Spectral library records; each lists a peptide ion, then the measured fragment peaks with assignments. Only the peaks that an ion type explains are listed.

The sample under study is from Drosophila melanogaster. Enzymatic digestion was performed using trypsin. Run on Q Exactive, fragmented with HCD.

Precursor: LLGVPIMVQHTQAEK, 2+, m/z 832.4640
101.071 9 imm. Q
110.072 17 imm. H
129.102 41 y1-H2O
130.086 10 y1-NH3
147.113 14 y1
183.149 29 int PI-CO
199.180 46 a2
211.144 20 int PI
227.175 61 b2
270.181 6 int LGV
284.196 100 b3
342.183 12 int PIM
355.270 36 a4
383.264 8 b4
441.252 5 int VPIM
536.268 7 y9++
576.296 9 y5
641.334 33 y11++
706.371 10 int PIMVQH
713.356 20 y6
824.386 10 y7-NH3
841.415 12 y7
940.485 12 y8
1071.520 21 y9
1184.614 6 y10
1263.657 8 y11-H2O
1264.644 7 y11-NH3
1281.662 79 y11
Chance of being right: 0.99